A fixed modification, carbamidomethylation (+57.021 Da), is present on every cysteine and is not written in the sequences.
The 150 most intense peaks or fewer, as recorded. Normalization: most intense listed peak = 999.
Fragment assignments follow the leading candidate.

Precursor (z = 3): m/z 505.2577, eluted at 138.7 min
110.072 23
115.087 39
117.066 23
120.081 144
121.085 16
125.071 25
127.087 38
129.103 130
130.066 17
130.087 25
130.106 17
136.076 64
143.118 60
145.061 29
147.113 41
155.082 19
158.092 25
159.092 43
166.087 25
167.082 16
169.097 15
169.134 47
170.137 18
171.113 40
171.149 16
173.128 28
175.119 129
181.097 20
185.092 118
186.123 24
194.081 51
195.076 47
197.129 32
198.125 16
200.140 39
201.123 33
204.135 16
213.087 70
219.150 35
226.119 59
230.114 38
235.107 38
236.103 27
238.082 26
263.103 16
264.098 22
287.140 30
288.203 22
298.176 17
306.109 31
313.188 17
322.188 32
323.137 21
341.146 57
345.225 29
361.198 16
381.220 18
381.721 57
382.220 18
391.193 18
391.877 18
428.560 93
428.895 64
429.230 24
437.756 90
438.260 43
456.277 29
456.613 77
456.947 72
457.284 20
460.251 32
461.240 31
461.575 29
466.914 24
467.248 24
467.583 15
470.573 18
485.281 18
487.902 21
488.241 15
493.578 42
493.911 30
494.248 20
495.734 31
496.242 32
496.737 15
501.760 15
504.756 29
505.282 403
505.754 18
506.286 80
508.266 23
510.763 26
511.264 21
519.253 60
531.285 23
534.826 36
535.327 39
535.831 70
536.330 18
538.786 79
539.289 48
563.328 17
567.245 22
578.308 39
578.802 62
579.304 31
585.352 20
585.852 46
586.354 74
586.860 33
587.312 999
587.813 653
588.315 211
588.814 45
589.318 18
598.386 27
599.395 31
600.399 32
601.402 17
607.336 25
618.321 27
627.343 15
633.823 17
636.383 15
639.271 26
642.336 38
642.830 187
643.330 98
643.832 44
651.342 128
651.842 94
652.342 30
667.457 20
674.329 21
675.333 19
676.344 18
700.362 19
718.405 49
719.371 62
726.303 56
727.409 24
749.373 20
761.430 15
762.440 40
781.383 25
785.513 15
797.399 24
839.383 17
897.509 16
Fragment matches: y1 = 175.119; y2 = 361.198; y3 = 508.266; y5 = 718.405; y6 2+ = 437.756; y8 2+ = 538.786; y9 2+ = 587.312; y9 3+ = 391.877; y10 2+ = 651.342; y11 3+ = 466.914; b2 = 213.087; b3 = 341.146; y1-NH3 = 158.092; y9-H2O 2+ = 578.308; y9-NH3 2+ = 578.802; y10-H2O 2+ = 642.336; y10-NH3 2+ = 642.830; b2-H2O = 195.076; b3-H2O = 323.137; a2 = 185.092; internal PQ-CO = 198.125; internal PQ = 226.119; F immonium = 120.081; W immonium = 159.092; F immonium iso1 = 121.085; y6 2+ iso1 = 438.260; y11 3+ iso1 = 467.248; y11 3+ iso2 = 467.583; y8 2+ iso1 = 539.289; y9-NH3 2+ iso1 = 579.304; y9 2+ iso1 = 587.813; y9 2+ iso2 = 588.315; y9 2+ iso3 = 588.814; y10-NH3 2+ iso1 = 643.330; y10-NH3 2+ iso2 = 643.832; y10 2+ iso1 = 651.842; y10 2+ iso2 = 652.342
Putative IDs: {"DPQPSDRPLFWR": 0.99}
Molecular formula: C69H100N20O19
Theoretical neutral mass: 1512.7474 Da
Explained intensity: 50%
Backbone bonds with an ion: 9 of 11
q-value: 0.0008
Order not fixed by the main ion series: S5-D6, P8-L9

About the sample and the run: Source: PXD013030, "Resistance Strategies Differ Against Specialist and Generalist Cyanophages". Sample conditions: organism: Synechococcus; treatment: cyanophage infection. The protease here was trypsin. Mass spectrometer: Q Exactive. Fragmentation method: HCD.